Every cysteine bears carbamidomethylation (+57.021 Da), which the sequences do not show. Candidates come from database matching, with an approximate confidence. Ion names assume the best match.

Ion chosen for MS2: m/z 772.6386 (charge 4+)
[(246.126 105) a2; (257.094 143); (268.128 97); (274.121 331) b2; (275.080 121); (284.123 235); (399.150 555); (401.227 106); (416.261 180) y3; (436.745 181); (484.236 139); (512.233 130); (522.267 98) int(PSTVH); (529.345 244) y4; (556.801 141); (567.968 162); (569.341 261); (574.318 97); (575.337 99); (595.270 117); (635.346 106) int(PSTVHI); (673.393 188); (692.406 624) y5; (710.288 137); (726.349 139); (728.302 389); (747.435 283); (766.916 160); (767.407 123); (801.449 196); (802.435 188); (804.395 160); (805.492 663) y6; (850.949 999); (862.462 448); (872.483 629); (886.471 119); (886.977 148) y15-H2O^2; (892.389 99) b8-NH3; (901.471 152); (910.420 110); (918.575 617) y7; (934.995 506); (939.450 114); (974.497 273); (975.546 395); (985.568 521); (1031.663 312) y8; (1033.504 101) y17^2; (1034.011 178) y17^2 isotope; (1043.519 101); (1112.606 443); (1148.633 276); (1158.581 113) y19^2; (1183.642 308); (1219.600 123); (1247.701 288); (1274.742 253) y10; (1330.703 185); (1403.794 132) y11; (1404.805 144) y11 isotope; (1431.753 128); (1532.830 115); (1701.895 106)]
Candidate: LCNPSTVHICDGSDKENELLLYILQR
ID confidence: 0.90
Molecular formula: C132H215N37O44S2; Precursor mass error: +2.8 ppm; Explained intensity: 29%; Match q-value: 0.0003; From protein: phosphoenolpyruvate carboxykinase (GTP) (MEDL_62346, A0A8S3VAP4); Location: 70-95; Species: Mytilus edulis; Neutral mass: 3086.525 Da; Order not fixed by the main ion series: L1-C2, N3-V7, H8-I9, C10-K15, N17-E18, L24-R26

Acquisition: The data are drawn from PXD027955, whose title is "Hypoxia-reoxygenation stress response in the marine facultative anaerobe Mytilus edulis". Taxon: Mytilus edulis. The sample: material: digestive gland mitochondria; extract: phosphoprotein enrichment; treatment: hypoxia-reoxygenation (10 min anoxia, 15 min reoxygenation). The enzyme used for digestion was trypsin. MS instrument: Q Exactive.